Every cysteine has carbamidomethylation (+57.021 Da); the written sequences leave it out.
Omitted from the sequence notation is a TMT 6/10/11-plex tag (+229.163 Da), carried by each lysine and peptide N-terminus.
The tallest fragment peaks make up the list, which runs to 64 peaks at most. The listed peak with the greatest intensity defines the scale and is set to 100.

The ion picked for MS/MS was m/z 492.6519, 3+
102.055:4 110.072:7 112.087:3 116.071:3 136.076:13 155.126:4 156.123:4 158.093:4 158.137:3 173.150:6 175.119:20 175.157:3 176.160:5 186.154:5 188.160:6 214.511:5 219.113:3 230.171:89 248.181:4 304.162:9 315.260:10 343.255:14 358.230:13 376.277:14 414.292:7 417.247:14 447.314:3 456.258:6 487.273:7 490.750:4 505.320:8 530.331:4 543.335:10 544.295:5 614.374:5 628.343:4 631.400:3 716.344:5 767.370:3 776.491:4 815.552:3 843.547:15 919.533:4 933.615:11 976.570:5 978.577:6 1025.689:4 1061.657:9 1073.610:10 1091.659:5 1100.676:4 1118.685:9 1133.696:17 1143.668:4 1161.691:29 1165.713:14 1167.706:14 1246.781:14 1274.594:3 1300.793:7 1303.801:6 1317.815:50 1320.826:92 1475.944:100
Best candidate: LAEAKEK (prob. 80%); alternatively IAEAKEK (prob. 5%)
These differ only by I and L, which have the same mass.
Measured neutral mass: 1474.934 Da
Peaks accounted for (first sequence):
102.055 4 immonium E
110.072 7 unknown
112.087 3 unknown
116.071 3 unknown
136.076 13 unknown
155.126 4 unknown
156.123 4 unknown
158.093 4 unknown
158.137 3 unknown
173.150 6 unknown
175.119 20 unknown
175.157 3 unknown
176.160 5 unknown
186.154 5 unknown
188.160 6 unknown
214.511 5 unknown
219.113 3 unknown
230.171 89 whole tag
248.181 4 unknown
304.162 9 unknown
315.260 10 a1
343.255 14 b1
358.230 13 unknown
376.277 14 y1
414.292 7 b2
417.247 14 unknown
447.314 3 unknown
456.258 6 unknown
487.273 7 unknown
490.750 4 unknown
505.320 8 y2
530.331 4 unknown
543.335 10 b3
544.295 5 unknown
614.374 5 b4
628.343 4 unknown
631.400 3 unknown
716.344 5 unknown
767.370 3 unknown
776.491 4 unknown
815.552 3 unknown
843.547 15 unknown
919.533 4 unknown
933.615 11 y4
976.570 5 unknown
978.577 6 unknown
1025.689 4 unknown
1061.657 9 unknown
1073.610 10 unknown
1091.659 5 unknown
1100.676 4 b6
1118.685 9 unknown
1133.696 17 y6
1143.668 4 unknown
1161.691 29 unknown
1165.713 14 unknown
1167.706 14 unknown
1246.781 14 unknown
1274.594 3 unknown
1300.793 7 unknown
1303.801 6 unknown
1317.815 50 unknown
1320.826 92 unknown
1475.944 100 p

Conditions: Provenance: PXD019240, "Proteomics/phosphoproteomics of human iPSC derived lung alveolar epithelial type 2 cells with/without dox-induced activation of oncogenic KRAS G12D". This sample is of Homo sapiens origin. Experimental condition: strain: iPSC line with NKX2-1 GFP and SFTPC tdTomato reporters; material: iPSC-derived alveolar epithelial type 2 cells; genotype: doxycycline-inducible KRAS G12D in AAVS1; extract: whole proteome; tmt mix: doxycycline vs vehicle. Enzyme used for proteolysis: trypsin. Instrument: Q Exactive HF-X. Where isotope peaks gave a fragment's charge, it was converted to its singly charged m/z.